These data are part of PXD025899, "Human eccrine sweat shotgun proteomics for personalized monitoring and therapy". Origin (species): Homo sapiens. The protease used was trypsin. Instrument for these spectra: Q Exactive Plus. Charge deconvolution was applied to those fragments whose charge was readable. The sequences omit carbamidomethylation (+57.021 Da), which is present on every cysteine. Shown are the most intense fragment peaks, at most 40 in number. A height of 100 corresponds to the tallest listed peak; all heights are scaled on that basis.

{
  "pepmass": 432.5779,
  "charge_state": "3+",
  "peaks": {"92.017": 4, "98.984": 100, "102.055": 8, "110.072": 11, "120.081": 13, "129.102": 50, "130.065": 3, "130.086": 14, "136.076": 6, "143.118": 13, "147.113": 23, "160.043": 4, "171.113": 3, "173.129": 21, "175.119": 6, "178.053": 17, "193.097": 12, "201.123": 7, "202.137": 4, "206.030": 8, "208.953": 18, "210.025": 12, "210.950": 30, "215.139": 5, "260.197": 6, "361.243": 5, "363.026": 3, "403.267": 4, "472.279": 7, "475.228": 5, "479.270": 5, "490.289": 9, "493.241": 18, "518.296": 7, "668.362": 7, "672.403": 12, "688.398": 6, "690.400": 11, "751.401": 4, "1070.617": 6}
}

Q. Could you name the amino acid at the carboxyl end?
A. Residue: lysine (K).

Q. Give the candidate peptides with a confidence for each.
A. KGYSGISLETLK (secure, 99%)

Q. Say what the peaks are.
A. 147.113 -> y1; 260.197 -> y2; 361.243 -> y3; 490.289 -> y4; 690.400 -> y6; 493.241 -> b5; 129.102 -> y1-18; 130.086 -> y1-17; 472.279 -> y4-18; 672.403 -> y6-18; 475.228 -> b5-18; 102.055 -> imm. E; 136.076 -> imm. Y

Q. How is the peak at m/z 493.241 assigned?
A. The signal at m/z 493.241 is annotated b5: the first 5 residues (KGYSG), charge 1+.

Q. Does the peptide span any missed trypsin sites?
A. Yes: after K1 (1 in all).

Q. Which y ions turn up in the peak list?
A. y1, y2, y3, y4 and y6.